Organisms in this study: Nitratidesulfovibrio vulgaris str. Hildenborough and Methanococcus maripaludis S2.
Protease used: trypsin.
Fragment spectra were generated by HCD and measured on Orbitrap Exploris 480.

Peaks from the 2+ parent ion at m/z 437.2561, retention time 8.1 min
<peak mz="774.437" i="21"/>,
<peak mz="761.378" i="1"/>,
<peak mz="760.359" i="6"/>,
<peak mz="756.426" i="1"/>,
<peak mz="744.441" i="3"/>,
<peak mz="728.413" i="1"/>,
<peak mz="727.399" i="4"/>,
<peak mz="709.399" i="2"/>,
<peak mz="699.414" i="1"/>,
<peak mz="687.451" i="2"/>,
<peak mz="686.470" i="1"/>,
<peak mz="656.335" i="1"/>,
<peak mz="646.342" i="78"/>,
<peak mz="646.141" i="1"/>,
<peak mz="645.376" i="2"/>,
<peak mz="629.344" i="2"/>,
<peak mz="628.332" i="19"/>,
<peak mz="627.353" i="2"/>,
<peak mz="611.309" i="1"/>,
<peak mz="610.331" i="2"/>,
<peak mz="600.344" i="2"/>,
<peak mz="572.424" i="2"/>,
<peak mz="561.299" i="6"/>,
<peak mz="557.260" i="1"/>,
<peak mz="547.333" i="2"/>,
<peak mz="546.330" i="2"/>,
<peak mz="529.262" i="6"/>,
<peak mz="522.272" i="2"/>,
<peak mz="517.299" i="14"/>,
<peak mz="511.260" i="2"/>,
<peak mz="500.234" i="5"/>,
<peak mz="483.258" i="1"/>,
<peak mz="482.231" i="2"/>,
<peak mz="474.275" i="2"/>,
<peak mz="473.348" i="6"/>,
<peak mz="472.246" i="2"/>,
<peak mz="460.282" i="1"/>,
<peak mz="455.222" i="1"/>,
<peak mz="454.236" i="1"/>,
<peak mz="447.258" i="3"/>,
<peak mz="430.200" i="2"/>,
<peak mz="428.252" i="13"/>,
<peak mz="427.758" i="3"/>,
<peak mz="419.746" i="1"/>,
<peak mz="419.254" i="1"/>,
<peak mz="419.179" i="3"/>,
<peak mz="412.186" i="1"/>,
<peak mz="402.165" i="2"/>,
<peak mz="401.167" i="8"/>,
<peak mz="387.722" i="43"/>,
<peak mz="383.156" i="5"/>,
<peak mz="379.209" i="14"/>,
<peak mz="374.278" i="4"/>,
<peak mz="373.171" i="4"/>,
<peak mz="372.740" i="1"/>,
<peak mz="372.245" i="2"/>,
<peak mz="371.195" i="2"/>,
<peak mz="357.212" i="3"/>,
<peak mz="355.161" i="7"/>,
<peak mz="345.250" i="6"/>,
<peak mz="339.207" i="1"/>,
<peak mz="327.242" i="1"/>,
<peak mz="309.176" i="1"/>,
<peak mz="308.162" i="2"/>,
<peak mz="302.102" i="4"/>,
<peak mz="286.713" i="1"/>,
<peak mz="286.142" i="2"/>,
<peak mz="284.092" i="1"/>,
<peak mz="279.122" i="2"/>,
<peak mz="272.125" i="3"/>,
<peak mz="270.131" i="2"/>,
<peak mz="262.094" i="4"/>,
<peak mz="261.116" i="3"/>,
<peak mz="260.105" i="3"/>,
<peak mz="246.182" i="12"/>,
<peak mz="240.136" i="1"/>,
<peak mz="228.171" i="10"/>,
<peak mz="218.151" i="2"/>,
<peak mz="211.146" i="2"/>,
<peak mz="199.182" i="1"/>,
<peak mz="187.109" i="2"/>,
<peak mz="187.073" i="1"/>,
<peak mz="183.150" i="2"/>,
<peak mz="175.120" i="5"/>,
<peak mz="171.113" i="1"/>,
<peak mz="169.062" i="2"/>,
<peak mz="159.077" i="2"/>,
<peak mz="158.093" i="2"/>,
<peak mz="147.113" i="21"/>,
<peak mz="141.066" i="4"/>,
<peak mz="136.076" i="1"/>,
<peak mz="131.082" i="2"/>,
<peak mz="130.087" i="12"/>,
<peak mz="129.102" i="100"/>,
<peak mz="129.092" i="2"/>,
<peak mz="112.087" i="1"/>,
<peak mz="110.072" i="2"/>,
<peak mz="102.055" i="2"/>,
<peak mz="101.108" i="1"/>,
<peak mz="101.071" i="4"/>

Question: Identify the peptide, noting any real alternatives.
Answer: VKEGDVVK, probability 99%

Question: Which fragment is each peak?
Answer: y1 (147.113), y2 (246.182), y3 (345.250), y4 (460.282), y5 (517.299), y6 (646.342), y7 (774.437), y7++ (387.722), b2 (228.171), b3 (357.212), b5 (529.262), b6 (628.332), b7 (727.399), y1-H2O (129.102), y1-NH3 (130.087), y3-H2O (327.242), y7-H2O (756.426), y7-NH3++ (379.209), b2-NH3 (211.146), b3-H2O (339.207), b6-NH3 (611.309), p-H2O++ (428.252), internal EG-CO (159.077), internal EG-H2O (169.062), internal EG (187.073), internal GDV (272.125), internal GDVV (371.195), internal EGDV (401.167), Imm-K (101.108), Imm-E (102.055)

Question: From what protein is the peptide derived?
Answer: Large ribosomal subunit protein eL31 (rpl31e, Q6M155, Methanococcus maripaludis), residues 71 to 78.

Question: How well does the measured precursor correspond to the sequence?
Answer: Calc. m/z 437.2556, error +1.0 ppm.

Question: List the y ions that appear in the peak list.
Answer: y1, y2, y3, y4, y5, y6 and y7.